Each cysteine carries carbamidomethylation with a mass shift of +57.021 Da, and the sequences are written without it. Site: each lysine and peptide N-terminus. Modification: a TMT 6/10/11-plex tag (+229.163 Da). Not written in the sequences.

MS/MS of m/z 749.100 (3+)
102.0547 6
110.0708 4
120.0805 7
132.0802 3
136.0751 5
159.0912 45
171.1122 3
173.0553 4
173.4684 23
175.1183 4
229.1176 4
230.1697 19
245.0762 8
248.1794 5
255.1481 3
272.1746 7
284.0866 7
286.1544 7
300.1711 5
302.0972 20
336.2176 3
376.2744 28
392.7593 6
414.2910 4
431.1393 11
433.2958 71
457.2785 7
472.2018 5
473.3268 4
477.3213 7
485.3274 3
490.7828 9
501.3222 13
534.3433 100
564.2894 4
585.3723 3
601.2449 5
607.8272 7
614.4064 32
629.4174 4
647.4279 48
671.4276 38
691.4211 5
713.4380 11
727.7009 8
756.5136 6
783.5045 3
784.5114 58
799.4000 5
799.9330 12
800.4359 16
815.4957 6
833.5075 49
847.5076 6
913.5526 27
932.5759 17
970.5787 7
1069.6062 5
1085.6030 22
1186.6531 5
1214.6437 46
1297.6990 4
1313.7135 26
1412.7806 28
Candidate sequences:
  GTLIGIEGDEVVWLTGK, probability 99%
PTMs: only the fixed ones; Chemical formula: C97[13C]8H171N21[15N]2O30; Monoisotopic mass: 2244.2771 Da; Explained intensity: 80%; Bond coverage: 14 of 16; Protein match: GST N-terminal domain-containing protein (CTHT_0051910, G0SDI5); Protein positions: 359-375; Neutral mass: 2244.278 Da; Order not shown by the fragments: G1-L3
Assignments:
102.0547 6 imm E
110.0708 4 unassigned
120.0805 7 unassigned
132.0802 3 unassigned
136.0751 5 unassigned
159.0912 45 imm W
171.1122 3 internal IG
173.0553 4 internal GD
173.4684 23 unassigned
175.1183 4 unassigned
229.1176 4 internal EV
230.1697 19 whole tag
245.0762 8 internal DE
248.1794 5 unassigned
255.1481 3 unassigned
272.1746 7 internal WL-CO
284.0866 7 internal EGD-H2O
286.1544 7 internal VW
300.1711 5 internal WL
302.0972 20 internal EGD
336.2176 3 unassigned
376.2744 28 y1
392.7593 6 unassigned
414.2910 4 unassigned
431.1393 11 internal EGDE
433.2958 71 y2
457.2785 7 unassigned
472.2018 5 unassigned
473.3268 4 a3
477.3213 7 unassigned
485.3274 3 unassigned
490.7828 9 unassigned
501.3222 13 b3
534.3433 100 y3
564.2894 4 unassigned
585.3723 3 unassigned
601.2449 5 unassigned
607.8272 7 unassigned
614.4064 32 b4
629.4174 4 y4-H2O
647.4279 48 y4
671.4276 38 b5
691.4211 5 unassigned
713.4380 11 unassigned
727.7009 8 unassigned
756.5136 6 a6
783.5045 3 unassigned
784.5114 58 b6
799.4000 5 unassigned
799.9330 12 unassigned
800.4359 16 unassigned
815.4957 6 y5-H2O
833.5075 49 y5
847.5076 6 unassigned
913.5526 27 b7
932.5759 17 y6
970.5787 7 b8
1069.6062 5 unassigned
1085.6030 22 b9
1186.6531 5 a10
1214.6437 46 b10
1297.6990 4 unassigned
1313.7135 26 b11
1412.7806 28 b12

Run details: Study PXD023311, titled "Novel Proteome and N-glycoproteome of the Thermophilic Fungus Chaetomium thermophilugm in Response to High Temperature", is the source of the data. Source organism: Thermochaetoides thermophila. Sample details: strain: CGMCC 3.17990; material: mycelium; medium: CCM medium; time: 3 days growth; temperature: 30, 50 and 55 °C mixed in one TMT set; fraction: 5. Digestion protease: trypsin. Instrument and fragmentation method: Q Exactive Plus, HCD.